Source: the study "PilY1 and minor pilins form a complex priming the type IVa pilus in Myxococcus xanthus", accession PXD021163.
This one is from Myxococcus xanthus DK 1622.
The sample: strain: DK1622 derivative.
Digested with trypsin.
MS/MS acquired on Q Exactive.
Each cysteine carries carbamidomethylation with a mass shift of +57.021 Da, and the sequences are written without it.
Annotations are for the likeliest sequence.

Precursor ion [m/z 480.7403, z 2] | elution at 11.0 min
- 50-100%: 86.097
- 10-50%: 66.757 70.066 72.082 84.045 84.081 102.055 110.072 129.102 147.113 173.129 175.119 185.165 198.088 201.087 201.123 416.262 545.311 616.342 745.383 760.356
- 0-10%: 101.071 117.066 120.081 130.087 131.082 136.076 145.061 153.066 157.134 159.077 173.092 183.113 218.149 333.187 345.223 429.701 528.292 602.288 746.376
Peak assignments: imm(V) (72.08); y6 (616.34); y1 (175.12); b3-H2O (198.09); y4 (416.26); y7 (745.38); imm(E) (102.06); imm(E-H2O) (84.05); b2 (145.06); y3 (345.22); a2 (117.07)
Likeliest peptide: GSAEAEAAVR
Assignment confidence: confident
Other candidates: -
PTMs: none | Molecular formula: C38H65N13O16 | Calculated monoisotopic mass: 959.4672 Da | Explained intensity: 29% | Cleavages seen: 6 of 9 | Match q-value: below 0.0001 | Protein: Mixed type I polyketide synthase-peptide synthetase (MXAN_3933, Q1D5G0) | Organism: Myxococcus xanthus